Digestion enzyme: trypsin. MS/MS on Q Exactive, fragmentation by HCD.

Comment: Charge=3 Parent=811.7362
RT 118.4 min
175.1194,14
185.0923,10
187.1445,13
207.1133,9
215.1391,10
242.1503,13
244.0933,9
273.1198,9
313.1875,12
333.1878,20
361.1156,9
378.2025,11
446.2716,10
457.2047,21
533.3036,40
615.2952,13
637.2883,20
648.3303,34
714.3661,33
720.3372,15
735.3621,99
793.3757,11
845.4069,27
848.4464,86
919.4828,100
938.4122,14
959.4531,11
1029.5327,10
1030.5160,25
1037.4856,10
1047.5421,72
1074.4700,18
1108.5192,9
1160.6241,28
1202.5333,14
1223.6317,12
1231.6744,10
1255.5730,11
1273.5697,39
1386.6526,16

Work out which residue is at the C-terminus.
R, that is, arginine.

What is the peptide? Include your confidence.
{"KVEEEVMNDQALQALSDSLGTR": 0.99}

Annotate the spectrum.
y1 at 175.1194; y3 at 333.1878; y4 at 446.2716; y5 at 533.3036; y6 at 648.3303; y7 at 735.3621; y8 at 848.4464; y9 at 919.4828; y10 at 1047.5421; y11 at 1160.6241; b5 at 615.2952; b6 at 714.3661; b7 at 845.4069; b8 at 959.4531; b9 at 1074.4700; b10 at 1202.5333; b11 at 1273.5697; b11^2 at 637.2883; b12 at 1386.6526; b14^2 at 793.3757; y10-18 at 1029.5327; y10-17 at 1030.5160; int LQ at 242.1503; int DQ at 244.0933; int QAL at 313.1875; int MND at 361.1156